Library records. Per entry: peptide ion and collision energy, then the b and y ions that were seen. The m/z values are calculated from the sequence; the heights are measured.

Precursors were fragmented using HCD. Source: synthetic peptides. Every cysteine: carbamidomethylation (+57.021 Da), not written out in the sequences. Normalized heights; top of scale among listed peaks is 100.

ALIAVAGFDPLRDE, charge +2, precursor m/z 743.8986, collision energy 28
1339.7368[1] "b13"
1302.6688[6] "y12"
1224.7100[2] "b12"
1189.5848[31] "y11"
1118.5476[34] "y10"
1068.6088[1] "b11"
1019.4792[100] "y9"
948.4421[95] "y8"
891.4207[19] "y7"
858.4720[1] "b9"
744.3522[23] "y6"
743.4450[6] "b8"
651.8381[4] "y12^2+"
629.3253[83] "y5"
596.3766[6] "b7"
595.2960[2] "y11^2+"
559.7775[4] "y10^2+"
539.3552[18] "b6"
532.2725[1] "y4"
510.2433[3] "y9^2+"
474.7247[1] "y8^2+"
468.3181[40] "b5"
419.1885[9] "y3"
369.2496[93] "b4"
298.2125[72] "b3"
263.0874[4] "y2"
185.1284[49] "b2"
148.0604[2] "y1"

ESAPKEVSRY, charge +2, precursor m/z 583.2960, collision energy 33
524.2827[67] "y4"
492.7591[24] "b9^2+"
439.7402[100] "y7^2+"
425.2143[48] "y3"
391.2138[36] "y6^2+"
288.1190[33] "b3"
217.0819[28] "b2"
182.0812[49] "y1"

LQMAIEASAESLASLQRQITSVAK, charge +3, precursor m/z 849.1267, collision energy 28
1501.8696[4] "y14"
1301.7535[4] "y12"
1230.7164[5] "y11"
1152.6150[100] "y22^2+"
1087.0947[55] "y21^2+"
1051.5762[51] "y20^2+"
995.0342[75] "y19^2+"
930.5129[49] "y18^2+"
894.9943[32] "y17^2+"
851.4783[13] "y16^2+"
844.4233[2] "b8"
815.9598[8] "y15^2+"
751.4385[7] "y14^2+"
557.3116[4] "b5"
505.2980[4] "y5"
444.2275[19] "b4"
404.2504[6] "y4"
373.1904[17] "b3"
317.2183[2] "y3"
242.1499[74] "b2"
218.1499[7] "y2"
147.1128[5] "y1"

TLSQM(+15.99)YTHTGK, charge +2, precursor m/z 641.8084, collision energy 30
1079.4827[7] "b9"
1068.4779[100] "y9"
981.4459[13] "y8"
978.4349[6] "b8"
853.3873[39] "y7"
706.3519[35] "y6"
591.2846[16] "y10^2+"
577.2650[2] "b5"
543.2885[22] "y5"
534.7426[97] "y9^2+"
491.2266[8] "y8^2+"
442.2408[21] "y4"
427.1973[3] "y7^2+"
305.1819[25] "y3"
302.1711[10] "b3"
215.1390[59] "b2"
204.1343[17] "y2"
147.1128[10] "y1"

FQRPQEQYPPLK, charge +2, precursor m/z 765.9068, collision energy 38
1384.7008[4] "b11"
1255.6793[1] "y10"
1174.5640[3] "b9"
1099.5782[5] "y9"
1077.5112[78] "b8"
914.4479[63] "b7"
874.4669[1] "y7"
786.3893[30] "b6"
745.4243[1] "y6"
692.3726[1] "y11^2+"
657.3467[9] "b5"
636.3120[3] "b10^2+"
617.3657[5] "y5"
587.7856[7] "b9^2+"
550.2928[2] "y9^2+"
539.2593[19] "b8^2+"
529.2881[3] "b4"
457.7276[30] "b7^2+"
454.3024[100] "y4"
432.2354[22] "b3"
393.6983[12] "b6^2+"
357.2496[41] "y3"
276.1343[9] "b2"
260.1969[8] "y2"
147.1128[21] "y1"

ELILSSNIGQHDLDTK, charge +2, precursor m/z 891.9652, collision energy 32
1540.7965[5] "y14"
1535.7700[6] "b14"
1427.7125[29] "y13"
1420.7430[1] "b13"
1314.6284[54] "y12"
1307.6591[4] "b12"
1227.5964[26] "y11"
1140.5643[14] "y10"
1026.5215[14] "y9"
913.4374[49] "y8"
870.4931[4] "b8"
856.4159[5] "y7"
827.4440[2] "y15^2+"
770.9019[7] "y14^2+"
757.4091[3] "b7"
728.3574[22] "y6"
714.3599[16] "y13^2+"
657.8179[11] "y12^2+"
614.3018[5] "y11^2+"
591.2985[11] "y5"
570.7858[1] "y10^2+"
556.3341[2] "b5"
476.2715[10] "y4"
469.3021[6] "b4"
363.1874[10] "y3"
356.2180[45] "b3"
248.1605[62] "y2"
243.1339[100] "b2"
147.1128[11] "y1"

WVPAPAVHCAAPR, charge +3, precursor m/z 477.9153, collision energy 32
1049.5309[4] "y10"
978.4938[21] "y9"
881.4410[8] "y8"
810.4039[11] "y7"
711.3355[32] "y6"
574.2766[25] "y5"
573.7955[13] "y11^2+"
525.2691[14] "y10^2+"
489.7505[100] "y9^2+"
441.2242[8] "y8^2+"
414.2459[8] "y4"
405.7056[11] "y7^2+"
356.1714[12] "y6^2+"
343.2088[5] "y3"
286.1550[8] "b2"
272.1717[4] "y2"
175.1190[3] "y1"
172.1080[1] "y3^2+"

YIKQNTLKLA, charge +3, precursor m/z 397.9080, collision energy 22
861.4828[2] "b7"
787.4672[5] "y7"
748.3988[2] "b6"
659.4086[3] "y6"
647.3511[4] "b5"
551.8346[6] "b9^2+"
545.3657[8] "y5"
533.3082[4] "b4"
514.8268[74] "y9^2+"
495.2926[2] "b8^2+"
458.2847[100] "y8^2+"
444.3181[24] "y4"
405.2496[3] "b3"
394.2372[1] "y7^2+"
374.7030[6] "b6^2+"
331.2340[11] "y3"
324.1792[2] "b5^2+"
277.1547[11] "b2"
273.1865[4] "y5^2+"
267.1577[1] "b4^2+"
222.6627[1] "y4^2+"
203.1390[8] "y2"

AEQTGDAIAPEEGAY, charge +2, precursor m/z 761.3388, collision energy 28
1340.5964[3] "b14"
1269.5593[4] "b13"
857.4000[31] "b9"
786.3629[29] "b8"
736.3148[68] "y7"
673.2787[18] "b7"
665.2777[100] "y6"
602.2416[7] "b6"
439.1823[6] "y4"
430.1932[6] "b4"
329.1456[6] "b3"
310.1397[4] "y3"
253.1183[8] "y2"
201.0870[4] "b2"
182.0812[31] "y1"

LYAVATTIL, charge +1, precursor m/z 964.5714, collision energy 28
833.4767[17] "b8"
720.3926[25] "b7"
619.3450[26] "b6"
518.2973[49] "b5"
447.2602[51] "b4"
348.1918[100] "b3"
277.1547[31] "b2"
245.1860[27] "y2"